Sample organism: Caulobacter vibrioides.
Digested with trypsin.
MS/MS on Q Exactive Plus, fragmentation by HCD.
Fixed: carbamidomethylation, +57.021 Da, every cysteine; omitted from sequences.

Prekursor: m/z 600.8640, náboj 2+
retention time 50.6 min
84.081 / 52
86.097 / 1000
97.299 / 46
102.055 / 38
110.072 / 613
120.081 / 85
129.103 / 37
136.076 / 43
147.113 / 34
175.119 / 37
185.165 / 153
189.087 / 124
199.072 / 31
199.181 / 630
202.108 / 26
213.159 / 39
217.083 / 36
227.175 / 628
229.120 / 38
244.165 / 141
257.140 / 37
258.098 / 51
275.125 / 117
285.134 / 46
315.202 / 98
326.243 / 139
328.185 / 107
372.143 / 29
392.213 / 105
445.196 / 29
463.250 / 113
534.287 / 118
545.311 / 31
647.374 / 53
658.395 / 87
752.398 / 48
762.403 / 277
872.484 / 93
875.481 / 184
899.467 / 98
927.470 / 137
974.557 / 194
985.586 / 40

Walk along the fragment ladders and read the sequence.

The precursor sits at m/z 600.8640 with charge 2+, so the neutral mass is 1199.713 Da.

y series, C-terminal residue first, counted from water plus a proton (19.018):
y1 147.113: +128.095 = K
y? 392.213: +245.100 = a gap that may be M + N (this step gives no order)
y? 463.250: +71.037 = A
y? 534.287: +71.037 = A
y? 647.374: +113.087 = L/I
y? 762.403: +115.029 = D
y? 875.481: +113.078 = L/I
y? 974.557: +99.076 = V
Between the last y ion and the whole peptide (MH+): 226.16 = possibly L/I + L/I

b series, reading in from the N-terminus, initial value a proton (1.007):
b2 227.175: +226.168 = possibly L/I + L/I
b3 326.243: +99.068 = V

Result: (226.168 Da)VLDLAA(245.100 Da)K, incomplete where a mass is shown. L stands for leucine or isoleucine, which have the same mass.

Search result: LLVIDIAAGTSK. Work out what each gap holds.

LL accounts for the 226.168 gap (calc. 226.168).
GTS accounts for the 245.100 gap (calc. 245.101).
The whole peptide comes to 1199.713 Da, against 1199.713 measured.

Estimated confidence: 0.99
Explained peaks: 84.081 = immonium K-NH3; 86.097 = immonium L/I; 129.103 = y1-H2O; 147.113 = y1; 185.165 = int. LV-CO; 189.087 = int. TS; 199.181 = a2; 213.159 = int. LV; 227.175 = b2; 229.120 = int. ID; 326.243 = b3; 328.185 = int. VID; 392.213 = y4; 463.250 = y5; 534.287 = y6; 647.374 = y7; 762.403 = y8; 875.481 = y9; 974.557 = y10
Probably co-isolated: DTIDVLMVAPK (2+), giving 217.083 = b2; 244.165 = y2; 315.202 = y3; 445.196 = b4; 545.311 = y5; 658.395 = y6; 872.484 = y8